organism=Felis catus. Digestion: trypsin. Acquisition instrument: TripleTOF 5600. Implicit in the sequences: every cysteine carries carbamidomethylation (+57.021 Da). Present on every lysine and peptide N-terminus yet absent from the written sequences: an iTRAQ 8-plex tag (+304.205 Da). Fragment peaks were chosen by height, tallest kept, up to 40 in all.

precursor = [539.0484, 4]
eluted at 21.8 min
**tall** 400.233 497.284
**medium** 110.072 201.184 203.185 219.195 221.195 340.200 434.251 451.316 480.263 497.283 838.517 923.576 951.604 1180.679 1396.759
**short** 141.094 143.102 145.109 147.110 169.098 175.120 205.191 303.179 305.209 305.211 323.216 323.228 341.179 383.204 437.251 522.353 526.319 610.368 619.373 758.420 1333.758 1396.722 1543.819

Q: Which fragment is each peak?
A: 175.120 is y1, 303.179 is y3, 400.233 is y4, 497.283 is y5, 610.368 is y6, 434.251 is b1, 923.576 is b3, 526.319 is b4^2+, 1180.679 is b5, 1396.759 is b7, 1543.819 is b8, 383.204 is y4-NH3, 480.263 is y5-NH3, 305.211 is cleaved tag

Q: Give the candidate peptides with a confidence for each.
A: EGKQESEFLPPAGR (99%)

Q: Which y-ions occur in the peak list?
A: y1, y3, y4, y5 and y6.

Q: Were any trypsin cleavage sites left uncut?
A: Cleavage was missed after K3, for a total of 1.